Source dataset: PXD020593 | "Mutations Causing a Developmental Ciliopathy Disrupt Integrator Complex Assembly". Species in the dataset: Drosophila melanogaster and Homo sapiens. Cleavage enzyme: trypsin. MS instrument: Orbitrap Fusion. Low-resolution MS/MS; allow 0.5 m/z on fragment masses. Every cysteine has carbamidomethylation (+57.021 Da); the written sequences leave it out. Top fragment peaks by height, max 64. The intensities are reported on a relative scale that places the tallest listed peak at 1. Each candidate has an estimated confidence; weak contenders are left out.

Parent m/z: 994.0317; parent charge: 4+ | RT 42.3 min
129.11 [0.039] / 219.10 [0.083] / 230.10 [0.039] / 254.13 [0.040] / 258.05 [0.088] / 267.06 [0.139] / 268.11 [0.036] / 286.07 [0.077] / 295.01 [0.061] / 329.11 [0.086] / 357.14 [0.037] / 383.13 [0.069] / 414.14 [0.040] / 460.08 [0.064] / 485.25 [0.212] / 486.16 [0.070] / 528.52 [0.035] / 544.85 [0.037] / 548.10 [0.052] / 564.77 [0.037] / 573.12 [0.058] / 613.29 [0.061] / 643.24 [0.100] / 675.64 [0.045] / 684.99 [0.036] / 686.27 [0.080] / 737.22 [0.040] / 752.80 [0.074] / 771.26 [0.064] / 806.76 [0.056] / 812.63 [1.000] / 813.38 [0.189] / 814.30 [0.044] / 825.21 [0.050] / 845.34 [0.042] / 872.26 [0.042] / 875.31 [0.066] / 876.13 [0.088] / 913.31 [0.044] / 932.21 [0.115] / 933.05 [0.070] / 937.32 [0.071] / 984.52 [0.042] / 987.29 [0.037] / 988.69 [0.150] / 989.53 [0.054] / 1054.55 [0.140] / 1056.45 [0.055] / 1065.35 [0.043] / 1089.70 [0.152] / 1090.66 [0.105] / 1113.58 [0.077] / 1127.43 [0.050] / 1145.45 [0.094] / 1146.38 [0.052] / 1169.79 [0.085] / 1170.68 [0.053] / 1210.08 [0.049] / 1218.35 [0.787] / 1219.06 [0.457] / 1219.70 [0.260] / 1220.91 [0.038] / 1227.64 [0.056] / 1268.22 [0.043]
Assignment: YMPGVEFLGATDSAVPCAMLLNLAQVLQEQLKPLKK, 90%
Elemental formula: C179H294N44O51S3 | Calculated monoisotopic mass: 3972.0927 Da | Precursor mass error: +1.3 ppm | Cleavages seen: 8 of 35 | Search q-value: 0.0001 | Precursor neutral mass: 3972.098 Da | Order taken from the database: Y1-M2, P3-L8, G9-V15, P16-C17, L21-K32, P33-K36
Peaks accounted for: y2-NH3 258.05, a2 267.06, b2 295.01, y4 485.25, y4 iso1 486.16, y21+++ 812.63, y16++ 932.21, b8 937.32, y17++ 988.69, y18++ 1054.55, y19++ 1089.70, y20++ or b22++ 1169.79, y21++ 1218.35